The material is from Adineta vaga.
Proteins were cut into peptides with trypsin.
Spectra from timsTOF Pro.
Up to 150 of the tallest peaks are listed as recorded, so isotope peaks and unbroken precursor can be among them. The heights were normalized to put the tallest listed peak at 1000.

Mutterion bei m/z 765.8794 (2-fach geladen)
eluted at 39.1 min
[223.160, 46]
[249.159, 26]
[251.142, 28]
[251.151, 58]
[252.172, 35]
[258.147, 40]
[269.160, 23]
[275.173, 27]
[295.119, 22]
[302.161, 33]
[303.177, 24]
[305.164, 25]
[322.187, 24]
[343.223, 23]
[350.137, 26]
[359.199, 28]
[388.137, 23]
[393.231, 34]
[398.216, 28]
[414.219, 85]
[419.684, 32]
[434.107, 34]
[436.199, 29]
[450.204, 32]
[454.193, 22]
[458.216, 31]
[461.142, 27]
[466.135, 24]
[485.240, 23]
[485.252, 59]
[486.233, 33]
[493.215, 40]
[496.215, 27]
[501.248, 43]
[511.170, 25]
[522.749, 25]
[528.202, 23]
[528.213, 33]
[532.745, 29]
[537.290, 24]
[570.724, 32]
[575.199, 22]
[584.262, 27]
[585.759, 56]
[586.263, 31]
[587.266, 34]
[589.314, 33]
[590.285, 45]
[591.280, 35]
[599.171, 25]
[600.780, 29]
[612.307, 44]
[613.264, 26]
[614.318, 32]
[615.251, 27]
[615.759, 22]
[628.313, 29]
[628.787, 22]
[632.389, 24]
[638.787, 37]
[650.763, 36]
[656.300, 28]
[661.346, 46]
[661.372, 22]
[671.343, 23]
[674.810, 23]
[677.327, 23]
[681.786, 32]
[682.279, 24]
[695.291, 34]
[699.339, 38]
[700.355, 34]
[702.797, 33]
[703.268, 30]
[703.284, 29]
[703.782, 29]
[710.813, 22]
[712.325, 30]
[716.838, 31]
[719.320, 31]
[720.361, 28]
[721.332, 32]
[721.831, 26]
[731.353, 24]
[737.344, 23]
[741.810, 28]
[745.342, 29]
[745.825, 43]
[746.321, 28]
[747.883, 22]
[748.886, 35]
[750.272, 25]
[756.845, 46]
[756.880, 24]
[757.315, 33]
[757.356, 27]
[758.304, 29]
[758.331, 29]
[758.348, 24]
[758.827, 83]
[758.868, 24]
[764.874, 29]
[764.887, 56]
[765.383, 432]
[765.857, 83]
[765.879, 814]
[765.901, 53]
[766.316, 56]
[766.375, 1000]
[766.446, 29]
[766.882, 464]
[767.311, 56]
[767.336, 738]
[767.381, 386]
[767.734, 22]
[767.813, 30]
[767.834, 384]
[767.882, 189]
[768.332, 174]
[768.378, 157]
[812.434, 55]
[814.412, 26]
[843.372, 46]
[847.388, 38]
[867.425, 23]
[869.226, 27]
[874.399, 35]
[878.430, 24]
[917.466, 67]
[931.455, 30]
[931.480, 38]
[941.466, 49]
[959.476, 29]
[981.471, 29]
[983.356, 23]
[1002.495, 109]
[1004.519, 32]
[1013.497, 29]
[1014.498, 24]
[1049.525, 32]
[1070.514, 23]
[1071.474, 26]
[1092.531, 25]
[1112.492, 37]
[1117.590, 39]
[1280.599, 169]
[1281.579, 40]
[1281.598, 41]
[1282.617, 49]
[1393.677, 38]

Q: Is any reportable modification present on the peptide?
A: No, nothing to report.

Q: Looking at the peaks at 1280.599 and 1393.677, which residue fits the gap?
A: Difference 113.078, in line with leucine or isoleucine (L/I) (residue mass 113.084).

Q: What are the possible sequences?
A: HLYADVIEEEGAGK
Certainty: near certain, 99%

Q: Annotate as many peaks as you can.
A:
precursor++ 13C	766.375
precursor++	765.879
precursor++ 13C2	766.882
precursor++ 13C3	767.381
y12+	1280.599
b3+	414.219
b4+	485.252
b2+	251.151
b7+	812.434
b8+	941.466
a2+	223.160
y6+	590.285
y12+ 13C	1281.598
y3-NH3+	258.147
y9+	931.480
b6+	699.339
y13+	1393.677
b10-H2O++	591.280
y7+	719.320
y3+	275.173
precursor-NH3++	757.356
internal YAD	350.137
y8-H2O+	814.412
precursor-H2O++	756.880
internal EEE	388.137
b9+	1070.514
b11++	628.787

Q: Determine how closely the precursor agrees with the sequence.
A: The error is +5.3 ppm, given a calculated m/z of 765.8754.

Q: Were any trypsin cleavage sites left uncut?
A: Zero missed sites.

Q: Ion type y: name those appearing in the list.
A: y3, y6, y7, y9, y12 and y13.